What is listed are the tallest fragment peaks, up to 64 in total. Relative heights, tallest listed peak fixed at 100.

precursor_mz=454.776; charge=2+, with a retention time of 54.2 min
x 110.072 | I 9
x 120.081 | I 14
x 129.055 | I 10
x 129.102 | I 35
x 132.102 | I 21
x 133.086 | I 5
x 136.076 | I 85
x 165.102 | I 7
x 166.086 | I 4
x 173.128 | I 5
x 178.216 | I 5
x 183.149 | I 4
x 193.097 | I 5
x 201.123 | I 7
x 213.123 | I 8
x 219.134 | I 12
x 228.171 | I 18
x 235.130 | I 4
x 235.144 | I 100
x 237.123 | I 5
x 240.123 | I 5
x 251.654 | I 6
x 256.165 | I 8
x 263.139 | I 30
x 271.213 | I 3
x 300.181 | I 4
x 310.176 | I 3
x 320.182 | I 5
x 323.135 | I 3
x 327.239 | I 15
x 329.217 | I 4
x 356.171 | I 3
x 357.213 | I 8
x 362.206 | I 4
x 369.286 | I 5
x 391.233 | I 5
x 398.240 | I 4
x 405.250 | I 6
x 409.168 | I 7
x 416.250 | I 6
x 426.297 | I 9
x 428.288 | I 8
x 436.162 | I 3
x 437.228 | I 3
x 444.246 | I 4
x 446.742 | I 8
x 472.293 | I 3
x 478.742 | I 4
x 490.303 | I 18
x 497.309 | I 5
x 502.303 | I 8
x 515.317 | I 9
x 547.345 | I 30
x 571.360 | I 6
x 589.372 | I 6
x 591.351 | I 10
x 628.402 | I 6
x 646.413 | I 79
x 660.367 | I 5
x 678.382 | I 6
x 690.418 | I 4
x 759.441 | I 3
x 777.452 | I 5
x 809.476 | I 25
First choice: VYVKVTSI, high
Modified residues: none
Formula: C43H73N9O12
Intensity explained: 66%
Bonds covered: 7 of 7
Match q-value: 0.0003
Order not fixed by the main ion series: none
Fragment annotation: y1 = 132.102; Y immonium = 136.076; y2-18 = 201.123; y2 = 219.134; internal VK = 228.171; a2 = 235.144; b2 = 263.139; y3 = 320.182; internal VKV = 327.239; internal KVT = 329.217; b3 = 362.206; internal YVK = 391.233; internal KVTS = 416.250; internal VKVT = 428.288; b4-18 = 472.293; b4 = 490.303; y5 = 547.345; b5-18 = 571.360; b5 = 589.372; y6-18 = 628.402; y6 = 646.413; b6 = 690.418; b7-18 = 759.441; b7 = 777.452; y7 = 809.476

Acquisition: The sample was sourced from Homo sapiens. Sample conditions: extract: HLA-I bound peptides (immunoprecipitation). Was there a digestion step? No, the peptides were measured without protease treatment. The instrument in this experiment was Orbitrap Fusion Lumos; ions were fragmented by HCD.